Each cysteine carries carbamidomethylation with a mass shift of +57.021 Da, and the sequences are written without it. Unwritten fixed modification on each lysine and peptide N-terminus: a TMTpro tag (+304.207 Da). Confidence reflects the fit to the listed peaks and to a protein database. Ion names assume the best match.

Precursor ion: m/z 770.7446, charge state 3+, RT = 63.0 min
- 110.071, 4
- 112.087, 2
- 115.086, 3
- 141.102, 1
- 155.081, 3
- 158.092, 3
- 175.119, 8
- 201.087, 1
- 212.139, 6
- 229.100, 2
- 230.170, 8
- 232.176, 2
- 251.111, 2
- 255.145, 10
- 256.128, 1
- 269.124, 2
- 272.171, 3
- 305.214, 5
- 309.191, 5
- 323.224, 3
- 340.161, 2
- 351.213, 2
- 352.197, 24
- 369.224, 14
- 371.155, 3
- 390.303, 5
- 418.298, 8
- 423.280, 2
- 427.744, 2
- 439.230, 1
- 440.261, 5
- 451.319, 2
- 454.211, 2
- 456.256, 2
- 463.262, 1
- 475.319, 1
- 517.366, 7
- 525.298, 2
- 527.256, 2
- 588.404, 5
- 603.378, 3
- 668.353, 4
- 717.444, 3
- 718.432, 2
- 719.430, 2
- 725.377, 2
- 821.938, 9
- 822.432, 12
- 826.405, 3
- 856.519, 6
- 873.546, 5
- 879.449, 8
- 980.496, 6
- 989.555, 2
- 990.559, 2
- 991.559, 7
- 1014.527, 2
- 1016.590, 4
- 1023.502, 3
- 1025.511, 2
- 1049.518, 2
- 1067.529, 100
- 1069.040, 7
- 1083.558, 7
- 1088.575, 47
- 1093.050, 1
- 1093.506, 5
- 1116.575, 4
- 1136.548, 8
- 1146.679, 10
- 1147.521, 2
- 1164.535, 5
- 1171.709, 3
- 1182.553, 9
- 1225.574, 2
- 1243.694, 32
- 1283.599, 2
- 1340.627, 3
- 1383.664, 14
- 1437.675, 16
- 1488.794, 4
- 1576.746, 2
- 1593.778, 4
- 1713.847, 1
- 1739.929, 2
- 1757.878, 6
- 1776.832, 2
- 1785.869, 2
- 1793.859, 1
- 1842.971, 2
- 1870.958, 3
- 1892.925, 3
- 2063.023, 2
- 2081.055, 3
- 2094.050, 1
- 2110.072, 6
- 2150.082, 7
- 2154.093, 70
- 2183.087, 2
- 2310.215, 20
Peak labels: y1 +R = 175.119, y2 +P = 272.171, y3 +P = 369.224, y4 +A = 440.261, y6 +PM = 668.353, y7 +G = 725.377, y8 +P = 822.432, y9 +G = 879.449, y10 +T = 980.496, y11 +S = 1067.529, y12 +N[Deamidated] = 1182.553, y13 +T = 1283.599, y14 +G = 1340.627, y15 +P = 1437.675, y16 +R = 1593.778, y18 +AE = 1793.859, y19 +V = 1892.925, b1 +I = 418.298, b2 +V = 517.366, b3 +A = 588.404, b4 +E = 717.444, b5 +R = 873.546, b9 = 1243.694, b12 +STG = 1488.794, b14^2+ +PG = 821.938, b15 +P = 1739.929, b16 +M = 1870.958, y1-17 = 158.092, y2-17 = 255.145, y3-18 = 351.213, y3-17 = 352.197, y11-18 = 1049.518, y12-18 = 1164.535, y16-17 = 1576.746, y18-17 = 1776.832, b5-17 = 856.519, a1 = 390.303, a16 = 1842.971, parent = 2310.215, internal-PG = 155.081, internal-AE = 201.087, internal-PM = 229.100, internal-PGT = 256.128, internal-PGTN[Deamidated] = 371.155, internal-PGPMA = 454.211, internal-VAER = 456.256, immonium R-17 = 112.087, intact tag = 305.214
Candidates, best first: {"IVAERPGTN[Deamidated]STGPGPMAPPR": "99%"}
Mods: deamidation on N9
Backbone bonds with an ion: 19 of 19
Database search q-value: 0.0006
From protein: Transcription intermediary factor 1-beta (Trim28, Q62318)
Position in protein: 409-428
Protein's organism: Mus musculus

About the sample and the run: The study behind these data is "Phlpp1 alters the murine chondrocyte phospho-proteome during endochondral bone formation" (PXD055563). This sample is of Mus musculus origin. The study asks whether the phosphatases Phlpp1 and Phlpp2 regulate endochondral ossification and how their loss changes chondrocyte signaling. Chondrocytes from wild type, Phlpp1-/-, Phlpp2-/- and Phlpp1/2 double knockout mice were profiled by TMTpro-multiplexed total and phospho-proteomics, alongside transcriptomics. The sample: material: chondrocytes; extract: total protein (unenriched); fraction: 01. Cleavage enzyme: trypsin. Measurements were performed with Orbitrap Fusion Lumos as the instrument.